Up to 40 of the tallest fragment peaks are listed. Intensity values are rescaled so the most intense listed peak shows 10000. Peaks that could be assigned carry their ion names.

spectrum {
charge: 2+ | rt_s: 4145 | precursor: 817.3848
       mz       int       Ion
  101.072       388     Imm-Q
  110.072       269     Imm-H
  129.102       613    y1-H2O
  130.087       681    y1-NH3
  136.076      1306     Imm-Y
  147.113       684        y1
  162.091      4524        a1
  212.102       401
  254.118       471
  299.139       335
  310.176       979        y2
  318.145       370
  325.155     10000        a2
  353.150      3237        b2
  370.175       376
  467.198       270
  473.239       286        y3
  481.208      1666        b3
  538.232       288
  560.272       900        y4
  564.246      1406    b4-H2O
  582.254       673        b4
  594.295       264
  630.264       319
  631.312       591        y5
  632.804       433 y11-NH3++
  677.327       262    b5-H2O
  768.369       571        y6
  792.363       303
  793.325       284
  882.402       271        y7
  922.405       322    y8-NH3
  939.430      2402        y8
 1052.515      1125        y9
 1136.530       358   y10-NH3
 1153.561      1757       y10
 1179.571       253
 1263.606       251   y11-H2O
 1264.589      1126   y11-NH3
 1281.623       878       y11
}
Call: (+26.02)-YYQTIGNHASYYK, very likely
Bonds covered: 11 of 12
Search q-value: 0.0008
Protein match: 26S proteasome non-ATPase regulatory subunit 13 (PSMD13, Q9UNM6)
Protein positions: 162-174
Species: Homo sapiens
Stretches of unproven order: Y1-Y2

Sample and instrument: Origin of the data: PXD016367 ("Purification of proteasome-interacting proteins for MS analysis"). Species: Homo sapiens. Sample details: strain: HCT116; material: cells; genotype: PSMD6-EGFP-3xFLAG knock-in (homozygous); treatment: formaldehyde cross-linking 0.2%; extract: anti-FLAG pull-down, FLAG peptide elution. Enzyme used for proteolysis: trypsin. MS instrument: Q Exactive | fragmentation: HCD.